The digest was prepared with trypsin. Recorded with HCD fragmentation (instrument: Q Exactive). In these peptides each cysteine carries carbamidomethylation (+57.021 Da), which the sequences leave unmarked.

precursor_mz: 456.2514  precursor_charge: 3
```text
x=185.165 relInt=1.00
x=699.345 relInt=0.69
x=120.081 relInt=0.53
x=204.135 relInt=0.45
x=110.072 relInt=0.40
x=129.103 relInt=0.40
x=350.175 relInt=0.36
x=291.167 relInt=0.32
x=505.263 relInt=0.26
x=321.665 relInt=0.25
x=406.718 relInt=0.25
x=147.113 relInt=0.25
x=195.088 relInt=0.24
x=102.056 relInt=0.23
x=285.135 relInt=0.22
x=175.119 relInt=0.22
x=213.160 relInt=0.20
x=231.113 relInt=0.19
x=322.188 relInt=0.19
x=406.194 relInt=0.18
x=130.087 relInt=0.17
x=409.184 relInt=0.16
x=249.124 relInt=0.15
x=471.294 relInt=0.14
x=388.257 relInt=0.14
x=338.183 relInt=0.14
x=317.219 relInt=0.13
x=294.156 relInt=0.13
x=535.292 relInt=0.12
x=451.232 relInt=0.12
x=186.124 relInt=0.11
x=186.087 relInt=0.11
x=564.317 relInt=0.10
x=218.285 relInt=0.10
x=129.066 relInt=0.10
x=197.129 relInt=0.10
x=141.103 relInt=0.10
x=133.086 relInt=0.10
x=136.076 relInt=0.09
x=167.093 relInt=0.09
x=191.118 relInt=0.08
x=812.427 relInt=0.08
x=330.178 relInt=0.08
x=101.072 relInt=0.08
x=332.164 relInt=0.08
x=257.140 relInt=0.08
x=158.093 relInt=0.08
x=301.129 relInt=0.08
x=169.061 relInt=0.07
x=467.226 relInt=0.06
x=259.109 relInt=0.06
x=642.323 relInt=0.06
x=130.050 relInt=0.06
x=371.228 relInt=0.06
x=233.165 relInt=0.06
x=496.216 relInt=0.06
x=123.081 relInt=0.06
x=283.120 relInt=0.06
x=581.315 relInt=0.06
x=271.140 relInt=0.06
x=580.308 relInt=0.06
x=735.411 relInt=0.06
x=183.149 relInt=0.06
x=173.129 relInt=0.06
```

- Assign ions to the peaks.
  102.06 = a1 | 120.08 = Imm-F | 129.10 = y1-H2O | 130.09 = y1-NH3 | 147.11 = y1 | 186.12 = y2-H2O | 204.14 = y2 | 249.12 = a2 | 259.11 = b2-H2O | 317.22 = y3 | 332.16 = int(LM(ox)A) | 371.23 = y4-NH3 | 388.26 = y4 | 471.29 = y5-CH4SO | 535.29 = y5 | 735.41 = y7

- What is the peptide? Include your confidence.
  1) EFIK(gg)SLM(ox)AIGK (confidence 0.99)

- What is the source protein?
  Phosphatidylinositol 4-kinase beta (PI4KB, Q9UBF8), residues 327 to 337.

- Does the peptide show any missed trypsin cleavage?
  Missed sites: 0.

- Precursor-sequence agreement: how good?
  That is an error of -0.2 ppm, since the calculated m/z is 456.2515.